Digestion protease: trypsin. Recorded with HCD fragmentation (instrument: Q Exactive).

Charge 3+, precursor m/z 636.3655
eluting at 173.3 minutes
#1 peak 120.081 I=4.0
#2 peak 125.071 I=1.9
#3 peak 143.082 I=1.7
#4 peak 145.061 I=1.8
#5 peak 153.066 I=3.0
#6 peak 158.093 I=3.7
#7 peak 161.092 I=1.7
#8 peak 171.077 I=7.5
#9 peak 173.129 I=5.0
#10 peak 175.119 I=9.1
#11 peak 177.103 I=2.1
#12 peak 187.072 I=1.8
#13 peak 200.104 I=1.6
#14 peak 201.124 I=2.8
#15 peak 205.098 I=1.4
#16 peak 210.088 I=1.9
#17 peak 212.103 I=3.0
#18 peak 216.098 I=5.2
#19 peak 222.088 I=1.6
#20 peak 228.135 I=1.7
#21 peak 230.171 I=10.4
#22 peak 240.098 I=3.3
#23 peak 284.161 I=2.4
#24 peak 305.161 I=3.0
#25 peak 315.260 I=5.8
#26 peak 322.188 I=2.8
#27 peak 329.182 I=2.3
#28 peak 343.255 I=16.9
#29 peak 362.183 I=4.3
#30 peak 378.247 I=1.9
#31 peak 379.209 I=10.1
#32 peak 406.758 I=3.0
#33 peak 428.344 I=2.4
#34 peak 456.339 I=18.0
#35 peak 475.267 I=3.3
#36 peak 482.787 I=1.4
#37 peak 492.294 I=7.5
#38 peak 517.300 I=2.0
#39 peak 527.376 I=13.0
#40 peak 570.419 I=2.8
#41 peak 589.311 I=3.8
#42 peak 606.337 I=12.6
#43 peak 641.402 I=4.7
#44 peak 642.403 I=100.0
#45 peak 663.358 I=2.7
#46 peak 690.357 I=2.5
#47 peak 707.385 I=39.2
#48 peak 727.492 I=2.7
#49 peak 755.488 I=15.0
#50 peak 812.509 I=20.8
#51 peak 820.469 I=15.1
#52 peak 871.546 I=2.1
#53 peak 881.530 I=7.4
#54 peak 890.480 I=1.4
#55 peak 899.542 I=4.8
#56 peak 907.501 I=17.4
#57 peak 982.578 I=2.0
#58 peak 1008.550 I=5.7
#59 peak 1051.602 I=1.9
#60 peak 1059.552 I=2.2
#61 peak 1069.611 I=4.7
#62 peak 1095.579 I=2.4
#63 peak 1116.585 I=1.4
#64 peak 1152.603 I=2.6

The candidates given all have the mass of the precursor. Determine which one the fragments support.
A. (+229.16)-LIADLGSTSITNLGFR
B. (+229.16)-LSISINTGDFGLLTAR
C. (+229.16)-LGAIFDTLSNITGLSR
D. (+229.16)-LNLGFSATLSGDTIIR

Choice A ((+229.16)-LIADLGSTSITNLGFR). How many b and y ions does each candidate match? 18 for A, 3 for B, 2 for C and 2 for D.

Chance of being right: 99%
Peak assignments:
m/z 642.403: b4
m/z 707.385: y6
m/z 812.509: b6
m/z 456.339: b2
m/z 907.501: y8
m/z 343.255: b1
m/z 820.469: y7
m/z 755.488: b5
m/z 527.376: b3
m/z 606.337: y5
m/z 230.171: whole tag
m/z 379.209: y3
m/z 175.119: y1
m/z 492.294: y4
m/z 881.530: b7-H2O
m/z 315.260: a1
m/z 1008.550: y9
m/z 216.098: internal TN
m/z 173.129: internal SI-CO
m/z 899.542: b7
m/z 1069.611: b9-H2O
m/z 362.183: y3-NH3
m/z 120.081: imm. F
m/z 589.311: y5-NH3
m/z 158.093: y1-NH3
m/z 475.267: y4-NH3
m/z 305.161: y2-NH3
m/z 201.124: internal SI
m/z 322.188: y2
m/z 727.492: a5
m/z 1152.603: y11
m/z 690.357: y6-NH3
m/z 428.344: a2
m/z 1095.579: y10
m/z 329.182: internal ITN
m/z 871.546: a7
m/z 177.103: internal GF-CO
m/z 982.578: b8-H2O
m/z 187.072: internal AD
m/z 145.061: internal GS
m/z 228.135: internal NL
m/z 205.098: internal GF
m/z 890.480: y8-NH3